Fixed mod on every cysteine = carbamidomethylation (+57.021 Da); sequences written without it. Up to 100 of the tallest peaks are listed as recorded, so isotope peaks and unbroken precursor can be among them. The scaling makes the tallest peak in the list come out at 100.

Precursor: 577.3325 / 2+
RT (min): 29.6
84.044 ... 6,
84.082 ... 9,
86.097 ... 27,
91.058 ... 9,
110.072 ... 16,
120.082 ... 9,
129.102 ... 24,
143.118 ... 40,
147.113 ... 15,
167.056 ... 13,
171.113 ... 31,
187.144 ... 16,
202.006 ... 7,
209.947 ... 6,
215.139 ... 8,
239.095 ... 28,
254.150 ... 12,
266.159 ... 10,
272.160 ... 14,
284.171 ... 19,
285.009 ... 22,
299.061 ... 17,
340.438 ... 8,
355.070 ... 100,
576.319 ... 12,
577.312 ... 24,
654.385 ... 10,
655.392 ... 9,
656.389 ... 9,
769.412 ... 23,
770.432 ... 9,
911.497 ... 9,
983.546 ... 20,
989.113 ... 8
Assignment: AVTLDGTVIHK [99%]
Modifications: none
Calculated mass: 1152.6503 Da
Precursor mass error: +0.2 ppm
Cleavages seen: 6 of 10
Species: Aspergillus brasiliensis
Explained peaks:
* 84.08 = immonium K-NH3
* 86.10 = immonium L/I
* 110.07 = immonium H
* 129.10 = y1-H2O
* 143.12 = a2
* 147.11 = y1
* 171.11 = b2
* 187.14 = int. TL-CO
* 215.14 = int. TL
* 254.15 = b3-H2O
* 266.16 = y2-H2O
* 272.16 = b3
* 284.17 = y2
* 654.39 = y6
* 769.41 = y7
* 983.55 = y9

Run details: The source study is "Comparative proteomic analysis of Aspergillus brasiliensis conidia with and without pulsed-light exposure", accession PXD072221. The origin of the sample is Aspergillus brasiliensis CBS 101740. Recorded for this sample: strain: CBS 101740; material: conidia; treatment: untreated control; dose: 0 J/cm2. Cleavage enzyme: trypsin. Data were collected on Q Exactive HF.